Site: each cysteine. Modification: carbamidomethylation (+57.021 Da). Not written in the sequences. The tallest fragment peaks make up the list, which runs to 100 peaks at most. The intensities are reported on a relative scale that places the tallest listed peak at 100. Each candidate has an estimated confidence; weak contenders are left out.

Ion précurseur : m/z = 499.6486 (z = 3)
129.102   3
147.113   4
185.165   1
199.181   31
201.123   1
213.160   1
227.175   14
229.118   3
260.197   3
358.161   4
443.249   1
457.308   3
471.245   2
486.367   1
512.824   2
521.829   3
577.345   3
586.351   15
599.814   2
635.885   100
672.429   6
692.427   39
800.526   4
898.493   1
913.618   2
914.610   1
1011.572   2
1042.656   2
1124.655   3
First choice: LLVEEIKGEILLK
Posterior probability: 99%
PTMs: none | Molecular formula: C70H125N15O20 | Theoretical neutral mass: 1495.9225 Da | Error: +1.0 ppm | Explained intensity: 97% | Bonds covered: 11 of 12 | Residues the ladder does not order: G8-E9
Peak assignments: 129.102 = y1-H2O, 147.113 = y1, 185.165 = internal-LV-CO, 199.181 = a2, 201.123 = internal-VE-CO, 213.160 = internal-LV, 227.175 = b2, 229.118 = internal-VE, 260.197 = y2, 358.161 = internal-VEE, 457.308 = y8 2+, 471.245 = internal-LVEE, 486.367 = y4, 512.824 = y9-H2O 2+, 521.829 = y9 2+, 577.345 = y10-H2O 2+, 586.351 = y10 2+, 635.885 = y11 2+, 672.429 = y6, 692.427 = y12 2+, 800.526 = y7, 1011.572 = b9, 1042.656 = y9, 1124.655 = b10

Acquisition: Experimental condition: run type: standard. Precursor fragmentation: HCD. The sample consists of synthetic peptides.